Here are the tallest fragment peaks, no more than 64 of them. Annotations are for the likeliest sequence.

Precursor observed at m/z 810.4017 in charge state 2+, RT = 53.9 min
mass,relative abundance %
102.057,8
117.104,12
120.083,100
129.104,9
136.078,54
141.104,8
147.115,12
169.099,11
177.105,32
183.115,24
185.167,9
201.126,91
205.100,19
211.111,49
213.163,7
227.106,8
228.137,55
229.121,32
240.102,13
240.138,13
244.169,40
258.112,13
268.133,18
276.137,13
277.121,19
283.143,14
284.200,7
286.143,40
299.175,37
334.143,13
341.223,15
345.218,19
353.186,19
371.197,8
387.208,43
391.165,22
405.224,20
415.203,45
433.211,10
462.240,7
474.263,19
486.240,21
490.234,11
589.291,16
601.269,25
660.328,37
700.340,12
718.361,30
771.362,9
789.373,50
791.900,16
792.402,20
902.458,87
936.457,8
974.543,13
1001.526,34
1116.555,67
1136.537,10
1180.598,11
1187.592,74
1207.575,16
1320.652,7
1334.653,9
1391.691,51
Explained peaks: 147.115 = y1 +K | 244.169 = y2 +P | 345.218 = y3 +T | 474.263 = y4 +E | 589.291 = y5 +D | 660.328 = y6 +A | 789.373 = y7 +E | 902.458 = y8 +L | 1001.526 = y9 +V | 1116.555 = y10 +D | 1187.592 = y11 +A | 1334.653 = y12 +F | 1391.691 = y13 +G | 229.121 = b2 +EV | 286.143 = b3 +G | 433.211 = b4 +F | 129.104 = y1-H2O | 771.362 = y7-H2O | 211.111 = b2-H2O | 268.133 = b3-H2O | 415.203 = b4-H2O | 486.240 = b5-H2O | 601.269 = b6-H2O | 700.340 = b7-H2O | 102.057 = a1 | 201.126 = a2 | 177.105 = internal GF-CO | 185.167 = internal VL-CO | 205.100 = internal GF | 213.163 = internal VL | 276.137 = internal GFA | 334.143 = internal FAD | 391.165 = internal GFAD | 120.083 = imm(F)
Suggested sequence: EVGFADVLEADETPK - 99%
Calculated monoisotopic mass: 1618.7726 Da
Precursor error: +10.0 ppm
Share of listed intensity explained: 67%
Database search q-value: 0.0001
Observed mass: 1618.789 Da
Stretches of unproven order: E1-V2

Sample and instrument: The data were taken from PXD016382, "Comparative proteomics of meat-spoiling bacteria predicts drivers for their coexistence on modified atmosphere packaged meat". Sample conditions: material: bacterial cells; medium: meat simulation medium; time: exponential growth phase. For digestion, trypsin was used. Fragmentation: HCD; instrument: Q Exactive HF-X.